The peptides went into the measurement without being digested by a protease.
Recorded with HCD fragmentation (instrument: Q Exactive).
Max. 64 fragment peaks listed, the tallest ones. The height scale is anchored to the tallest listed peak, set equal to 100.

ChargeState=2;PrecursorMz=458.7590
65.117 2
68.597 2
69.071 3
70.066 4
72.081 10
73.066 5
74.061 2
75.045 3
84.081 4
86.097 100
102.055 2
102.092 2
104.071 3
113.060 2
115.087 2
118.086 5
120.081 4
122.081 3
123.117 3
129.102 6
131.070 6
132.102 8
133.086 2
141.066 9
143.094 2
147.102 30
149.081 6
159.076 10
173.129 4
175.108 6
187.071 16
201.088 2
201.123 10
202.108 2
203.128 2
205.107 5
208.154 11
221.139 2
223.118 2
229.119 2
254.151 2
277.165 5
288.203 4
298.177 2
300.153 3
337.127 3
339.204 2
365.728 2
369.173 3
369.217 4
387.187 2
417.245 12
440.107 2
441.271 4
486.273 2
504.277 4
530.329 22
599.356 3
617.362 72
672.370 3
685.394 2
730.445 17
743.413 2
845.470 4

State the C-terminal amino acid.
Residue: leucine or isoleucine (L/I).

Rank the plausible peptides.
ADISLERL
ID confidence: high
Alternatives: none

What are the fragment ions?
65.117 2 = unknown
68.597 2 = unknown
69.071 3 = unknown
70.066 4 = unknown
72.081 10 = unknown
73.066 5 = unknown
74.061 2 = unknown
75.045 3 = unknown
84.081 4 = unknown
86.097 100 = imm. L/I
102.055 2 = imm. E
102.092 2 = unknown
104.071 3 = unknown
113.060 2 = unknown
115.087 2 = unknown
118.086 5 = unknown
120.081 4 = unknown
122.081 3 = unknown
123.117 3 = unknown
129.102 6 = unknown
131.070 6 = unknown
132.102 8 = y1
133.086 2 = unknown
141.066 9 = unknown
143.094 2 = unknown
147.102 30 = unknown
149.081 6 = unknown
159.076 10 = a2
173.129 4 = IS-CO internal
175.108 6 = unknown
187.071 16 = b2
201.088 2 = unknown
201.123 10 = IS internal
202.108 2 = unknown
203.128 2 = unknown
205.107 5 = unknown
208.154 11 = unknown
221.139 2 = unknown
223.118 2 = unknown
229.119 2 = DI internal
254.151 2 = unknown
277.165 5 = unknown
288.203 4 = y2
298.177 2 = unknown
300.153 3 = b3
337.127 3 = unknown
339.204 2 = unknown
365.728 2 = y6^2
369.173 3 = b4-H2O
369.217 4 = unknown
387.187 2 = b4
417.245 12 = y3
440.107 2 = unknown
441.271 4 = unknown
486.273 2 = unknown
504.277 4 = unknown
530.329 22 = y4
599.356 3 = y5-H2O
617.362 72 = y5
672.370 3 = unknown
685.394 2 = unknown
730.445 17 = y6
743.413 2 = unknown
845.470 4 = y7

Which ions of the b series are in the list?
b2, b3 and b4.